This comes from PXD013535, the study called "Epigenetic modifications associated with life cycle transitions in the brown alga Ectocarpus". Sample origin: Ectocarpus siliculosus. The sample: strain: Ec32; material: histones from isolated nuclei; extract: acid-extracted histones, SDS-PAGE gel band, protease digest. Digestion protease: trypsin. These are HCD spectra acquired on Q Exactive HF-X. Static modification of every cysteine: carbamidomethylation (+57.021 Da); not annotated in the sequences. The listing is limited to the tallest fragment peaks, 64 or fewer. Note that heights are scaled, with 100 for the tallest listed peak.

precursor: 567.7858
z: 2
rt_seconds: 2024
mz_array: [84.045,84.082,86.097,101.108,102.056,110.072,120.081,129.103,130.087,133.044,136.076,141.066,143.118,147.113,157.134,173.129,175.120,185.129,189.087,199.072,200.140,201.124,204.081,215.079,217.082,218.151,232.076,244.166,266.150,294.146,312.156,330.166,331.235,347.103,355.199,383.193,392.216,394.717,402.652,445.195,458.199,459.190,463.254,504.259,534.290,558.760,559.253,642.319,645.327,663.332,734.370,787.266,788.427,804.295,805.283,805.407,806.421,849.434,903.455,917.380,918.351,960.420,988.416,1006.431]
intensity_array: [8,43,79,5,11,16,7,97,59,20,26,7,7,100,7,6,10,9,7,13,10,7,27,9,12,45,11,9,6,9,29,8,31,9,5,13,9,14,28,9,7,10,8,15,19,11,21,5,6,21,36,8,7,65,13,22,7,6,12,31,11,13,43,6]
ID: ESLAAEAASSAK
Conf.: 99%
Formula: C46H79N13O20 | Bonds covered: 9 of 11 | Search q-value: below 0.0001 | Protein match: Uncharacterized protein (Esi_0016_0182, D7FLN9)
Fragment ions:
- 84.045: imm. E-H2O
- 84.082: imm. K-NH3
- 86.097: imm. L/I
- 101.108: imm. K
- 102.056: a1
- 129.103: y1-H2O
- 130.087: y1-NH3
- 147.113: y1
- 157.134: int. LA-CO
- 185.129: int. LA
- 189.087: a2
- 199.072: b2-H2O
- 200.140: y2-H2O
- 201.124: y2-NH3
- 217.082: b2
- 218.151: y2
- 312.156: b3-H2O
- 330.166: b3
- 383.193: b4-H2O
- 392.216: y4
- 463.254: y5
- 534.290: y6
- 645.327: y7-H2O
- 663.332: y7
- 734.370: y8
- 805.407: y9